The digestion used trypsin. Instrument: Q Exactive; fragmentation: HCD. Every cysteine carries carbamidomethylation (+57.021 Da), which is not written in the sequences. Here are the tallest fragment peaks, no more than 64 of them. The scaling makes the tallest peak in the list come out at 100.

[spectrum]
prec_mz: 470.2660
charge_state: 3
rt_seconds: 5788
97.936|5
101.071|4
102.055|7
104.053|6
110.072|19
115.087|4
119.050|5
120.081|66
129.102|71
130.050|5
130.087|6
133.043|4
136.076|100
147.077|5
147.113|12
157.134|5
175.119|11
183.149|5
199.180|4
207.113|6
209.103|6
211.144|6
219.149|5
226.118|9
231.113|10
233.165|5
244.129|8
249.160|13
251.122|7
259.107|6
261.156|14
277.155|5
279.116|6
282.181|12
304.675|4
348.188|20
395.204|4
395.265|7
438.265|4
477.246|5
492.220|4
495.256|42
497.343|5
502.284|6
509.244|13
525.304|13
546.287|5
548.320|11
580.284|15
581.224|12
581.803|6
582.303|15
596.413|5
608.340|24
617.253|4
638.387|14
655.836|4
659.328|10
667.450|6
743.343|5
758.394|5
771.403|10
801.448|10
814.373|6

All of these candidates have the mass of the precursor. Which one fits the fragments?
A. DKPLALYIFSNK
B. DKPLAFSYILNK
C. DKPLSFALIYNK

A - DKPLALYIFSNK.

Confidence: confident, 99%
Identified fragments: Imm-F = 120.081, y1-H2O = 129.102, y1-NH3 = 130.087, Imm-Y = 136.076, y1 = 147.113, internal PL-CO = 183.149, internal PL = 211.144, b2-H2O = 226.118, b2 = 244.129, internal LY-CO = 249.160, y2 = 261.156, internal LY = 277.155, internal PLA = 282.181, y5++ = 304.675, y3 = 348.188, internal PLAL = 395.265, y4-H2O = 477.246, y4 = 495.256, b5 = 525.304, y5 = 608.340, b6 = 638.387, y6 = 771.403, b7 = 801.448
Apparently also in the isolation window: GKVIVVAYANYGR/3 at m/z 470.60, with y1 = 175.119, y3 = 395.204, b5 = 497.343, y4 = 509.244, y5 = 580.284, b6 = 596.413, b7 = 667.450, y6 = 743.343